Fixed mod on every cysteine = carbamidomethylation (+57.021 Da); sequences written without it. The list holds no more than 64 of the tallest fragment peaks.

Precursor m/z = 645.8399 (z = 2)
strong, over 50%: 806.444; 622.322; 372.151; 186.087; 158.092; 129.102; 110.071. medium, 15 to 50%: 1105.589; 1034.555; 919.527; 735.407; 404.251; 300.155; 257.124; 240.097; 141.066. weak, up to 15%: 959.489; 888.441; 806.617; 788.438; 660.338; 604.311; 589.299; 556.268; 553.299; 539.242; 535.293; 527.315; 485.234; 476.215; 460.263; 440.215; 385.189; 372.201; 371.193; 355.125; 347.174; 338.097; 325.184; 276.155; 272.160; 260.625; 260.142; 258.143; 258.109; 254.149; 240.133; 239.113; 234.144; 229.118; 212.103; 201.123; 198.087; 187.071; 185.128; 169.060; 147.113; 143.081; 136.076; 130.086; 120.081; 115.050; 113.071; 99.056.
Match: NAADIAISMKEK (prob. 0.99)
Modified residues: none; Formula: C54H95N15O19S; Monoisotopic mass: 1289.6649 Da; Intensity explained: 82%; Bonds covered: 10 of 11; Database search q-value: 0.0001; Protein match: C3/C5 convertase (DPMN_149684, A0A9D4J5J2); Protein positions: 150-161; Observed mass: 1289.665 Da
Annotation: 147.11 y1 | 276.16 y2 | 404.25 y3 | 535.29 y4 | 622.32 y5 | 735.41 y6 | 806.44 y7 | 919.53 y8 | 460.26 y8++ | 1034.56 y9 | 1105.59 y10 | 553.30 y10++ | 186.09 b2 | 257.12 b3 | 372.15 b4 | 485.23 b5 | 556.27 b6 | 129.10 y1-H2O | 130.09 y1-NH3 | 258.14 y2-H2O | 604.31 y5-H2O | 788.44 y7-H2O | 169.06 b2-NH3 | 239.11 b3-H2O | 240.10 b3-NH3 | 355.13 b4-NH3 | 539.24 b6-NH3 | 158.09 a2 | 143.08 int AA | 185.13 int IA | 187.07 int AD | 201.12 int IS | 229.12 int DI | 254.15 int AIS-H2O | 258.11 int AAD | 260.14 int MK | 272.16 int AIS | 300.16 int ADI | 347.17 int SMK | 371.19 int AADI | 476.22 int SMKE

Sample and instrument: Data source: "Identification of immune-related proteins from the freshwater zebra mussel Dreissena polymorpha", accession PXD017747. organism=Dreissena polymorpha. enzyme=trypsin. MS/MS acquired on Q Exactive HF.